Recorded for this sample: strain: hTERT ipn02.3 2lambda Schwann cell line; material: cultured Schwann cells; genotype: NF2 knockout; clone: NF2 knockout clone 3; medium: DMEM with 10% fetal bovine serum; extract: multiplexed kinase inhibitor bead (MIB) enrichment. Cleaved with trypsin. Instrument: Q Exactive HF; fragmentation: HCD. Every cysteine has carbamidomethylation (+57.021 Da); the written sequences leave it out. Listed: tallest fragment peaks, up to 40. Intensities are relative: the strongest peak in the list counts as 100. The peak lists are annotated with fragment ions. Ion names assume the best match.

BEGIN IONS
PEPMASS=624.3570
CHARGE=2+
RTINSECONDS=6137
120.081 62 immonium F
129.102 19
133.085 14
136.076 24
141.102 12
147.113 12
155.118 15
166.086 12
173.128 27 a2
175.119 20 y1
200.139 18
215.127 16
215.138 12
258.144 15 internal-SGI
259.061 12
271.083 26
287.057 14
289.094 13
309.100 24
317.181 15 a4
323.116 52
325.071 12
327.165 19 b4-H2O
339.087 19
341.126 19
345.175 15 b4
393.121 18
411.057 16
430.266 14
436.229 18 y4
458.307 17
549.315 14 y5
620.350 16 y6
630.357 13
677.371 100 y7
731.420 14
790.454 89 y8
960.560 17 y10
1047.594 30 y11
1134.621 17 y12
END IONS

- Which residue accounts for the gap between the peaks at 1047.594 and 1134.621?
  With a residue mass of 87.032, serine (S) matches the gap of 87.027.

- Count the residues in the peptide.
  A total of 13 residues.

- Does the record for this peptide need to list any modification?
  No, there is none to report.

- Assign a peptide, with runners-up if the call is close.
  LSSGILGAIGFGR
Reliability: near certain

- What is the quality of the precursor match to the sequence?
  Computed m/z 624.3590, giving -3.1 ppm error.

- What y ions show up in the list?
  y1, y4, y5, y6, y7, y8, y10, y11 and y12.